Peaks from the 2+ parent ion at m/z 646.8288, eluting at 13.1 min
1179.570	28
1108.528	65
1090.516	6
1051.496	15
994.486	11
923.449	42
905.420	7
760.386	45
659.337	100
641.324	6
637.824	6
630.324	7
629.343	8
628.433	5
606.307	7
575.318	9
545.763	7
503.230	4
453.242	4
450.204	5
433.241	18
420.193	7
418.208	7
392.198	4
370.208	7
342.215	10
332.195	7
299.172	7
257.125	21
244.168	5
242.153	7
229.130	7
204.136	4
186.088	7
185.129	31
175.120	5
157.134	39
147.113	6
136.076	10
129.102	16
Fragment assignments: 129.102 is y1-18 | 136.076 is imm. Y | 147.113 is y1 | 157.134 is a2 | 185.129 is b2 | 186.088 is int. AGG | 204.136 is y2 | 242.153 is b3 | 257.125 is int. AGGA | 299.172 is b4 | 332.195 is y4 | 342.215 is a5 | 370.208 is b5 | 433.241 is y5 | 545.763 is y12-18(2+) | 637.824 is p-18(2+) | 641.324 is y7-18 | 659.337 is y7 | 760.386 is y8 | 923.449 is y9 | 994.486 is y10 | 1090.516 is y12-18 | 1108.528 is y12 | 1179.570 is y13
Call: IAGGAYTPETGAGK [very strong, 99%]
PTMs: none | Elemental formula: C56H89N15O20 | Calculated monoisotopic mass: 1291.6408 Da | Precursor error: +1.7 ppm | Share of listed intensity explained: 82% | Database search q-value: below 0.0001 | Taxon: Methanococcus maripaludis

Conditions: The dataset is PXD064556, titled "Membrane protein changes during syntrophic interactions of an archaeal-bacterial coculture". Species listed for the study: Nitratidesulfovibrio vulgaris str. Hildenborough and Methanococcus maripaludis S2. Conditions of this sample: treatment: monoculture; material: whole cells; medium: CCMA medium, anaerobic, 37 °C; time: stationary phase. Proteins were proteolysed with trypsin. Fragmentation was carried out by HCD, with Orbitrap Exploris 480 as the instrument.